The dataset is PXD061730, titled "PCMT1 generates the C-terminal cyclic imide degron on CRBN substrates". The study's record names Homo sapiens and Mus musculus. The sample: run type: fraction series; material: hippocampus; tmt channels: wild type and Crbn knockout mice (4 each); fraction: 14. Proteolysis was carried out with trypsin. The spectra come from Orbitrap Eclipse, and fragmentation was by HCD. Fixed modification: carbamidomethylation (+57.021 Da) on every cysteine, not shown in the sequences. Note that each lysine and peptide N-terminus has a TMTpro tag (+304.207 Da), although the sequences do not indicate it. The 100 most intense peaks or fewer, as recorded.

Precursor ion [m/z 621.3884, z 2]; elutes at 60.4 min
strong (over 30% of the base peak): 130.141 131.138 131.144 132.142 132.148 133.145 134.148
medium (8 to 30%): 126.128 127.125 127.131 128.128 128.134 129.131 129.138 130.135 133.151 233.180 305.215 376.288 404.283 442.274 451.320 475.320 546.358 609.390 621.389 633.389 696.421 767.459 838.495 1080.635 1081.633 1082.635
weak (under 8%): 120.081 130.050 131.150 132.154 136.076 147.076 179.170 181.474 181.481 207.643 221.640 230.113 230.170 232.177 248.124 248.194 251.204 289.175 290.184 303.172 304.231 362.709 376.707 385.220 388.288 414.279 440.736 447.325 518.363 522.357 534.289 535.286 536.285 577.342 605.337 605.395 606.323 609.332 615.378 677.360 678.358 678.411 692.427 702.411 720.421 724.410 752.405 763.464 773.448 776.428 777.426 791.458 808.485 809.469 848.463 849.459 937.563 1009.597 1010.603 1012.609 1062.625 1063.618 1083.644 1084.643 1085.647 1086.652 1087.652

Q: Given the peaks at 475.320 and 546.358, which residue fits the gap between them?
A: The spacing of 71.038 matches alanine (A), whose residue mass is 71.037.

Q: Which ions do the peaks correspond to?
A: 451.320 is y1 +K, 522.357 is y2 +A, 609.390 is y3 +S, 696.421 is y4 +S, 767.459 is y5 +A, 838.495 is y6 +A, 404.283 is b1 +V, 475.320 is b2 +A, 546.358 is b3 +A, 633.389 is b4 +S, 720.421 is b5 +S, 791.458 is b6 +A, 678.411 is y4-H2O, 615.378 is b4-H2O, 702.411 is b5-H2O, 773.448 is b6-H2O, 376.288 is a1, 447.325 is a2, 518.363 is a3, 605.395 is a4, 692.427 is a5, 763.464 is a6, 621.389 is precursor++, 230.113 is internal AAS, 305.215 is tag ion, 126.128 is tag reporter, 127.125 is tag reporter, 127.131 is tag reporter, 128.128 is tag reporter, 128.134 is tag reporter, 129.131 is tag reporter, 129.138 is tag reporter, 130.135 is tag reporter, 130.141 is tag reporter, 131.138 is tag reporter, 131.144 is tag reporter, 131.150 is tag reporter, 132.142 is tag reporter, 132.148 is tag reporter, 132.154 is tag reporter, 133.145 is tag reporter, 133.151 is tag reporter, 134.148 is tag reporter

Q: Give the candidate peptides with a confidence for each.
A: VAASSAK
Confidence in the match: secure, 99%

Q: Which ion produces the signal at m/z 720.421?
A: m/z: 720.421 | Ion: b5 | Description: the first 5 residues (VAASS), charge 1+

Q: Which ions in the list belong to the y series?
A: y1, y2, y3, y4, y5 and y6.

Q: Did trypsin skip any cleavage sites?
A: No site was missed.